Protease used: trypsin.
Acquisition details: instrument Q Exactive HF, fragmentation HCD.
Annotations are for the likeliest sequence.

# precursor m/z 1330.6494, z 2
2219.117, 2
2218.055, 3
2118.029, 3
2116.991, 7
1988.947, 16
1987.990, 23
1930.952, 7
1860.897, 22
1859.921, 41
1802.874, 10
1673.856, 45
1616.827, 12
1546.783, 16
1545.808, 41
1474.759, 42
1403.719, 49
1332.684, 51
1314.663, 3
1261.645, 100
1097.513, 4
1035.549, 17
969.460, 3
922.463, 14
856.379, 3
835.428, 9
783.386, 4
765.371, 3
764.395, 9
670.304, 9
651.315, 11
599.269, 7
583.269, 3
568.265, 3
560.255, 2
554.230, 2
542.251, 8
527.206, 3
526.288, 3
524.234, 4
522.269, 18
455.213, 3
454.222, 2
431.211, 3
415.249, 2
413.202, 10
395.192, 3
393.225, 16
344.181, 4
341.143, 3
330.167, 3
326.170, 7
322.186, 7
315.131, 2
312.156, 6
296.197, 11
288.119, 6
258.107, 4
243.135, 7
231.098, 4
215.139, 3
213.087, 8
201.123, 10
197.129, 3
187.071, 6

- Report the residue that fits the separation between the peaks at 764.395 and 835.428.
  The step is 71.033; alanine (A) has residue mass 71.037 and matches it.

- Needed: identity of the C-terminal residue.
  Arginine (R).

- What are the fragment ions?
  y2 +FR = 322.186, y3 +A = 393.225, y4 +E = 522.269, y5 +E = 651.315, y6 +L = 764.395, y7 +A = 835.428, y8 +S = 922.463, y9 +L = 1035.549, y11 +PE = 1261.645, y12 +A = 1332.684, y13 +A = 1403.719, y14 +A = 1474.759, y15 +A = 1545.808, y16 +A = 1616.827, y17 +G = 1673.856, y18 +E = 1802.874, y19 +G = 1859.921, y20 +A = 1930.952, y21 +G = 1987.990, y22 +E = 2116.991, y23 +T = 2218.055, b2 +LS = 201.123, y12-H2O = 1314.663, b3-H2O = 296.197, b5-H2O = 526.288, b8-H2O = 783.386, b10-H2O = 969.460, b12-H2O = 1097.513, internal-EG = 187.071, internal-ET-H2O = 213.087, internal-LE-CO = 215.139, internal-ET = 231.098, internal-LE = 243.135, internal-EGA = 258.107, internal-TEG = 288.119, internal-SLE-H2O = 312.156, internal-EGAG = 315.131, internal-LET-H2O = 326.170, internal-SLE = 330.167, internal-LET = 344.181, internal-SLET = 431.211

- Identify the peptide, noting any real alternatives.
  LSLETEGAGEGAAAAAPELSALEEAFR 99%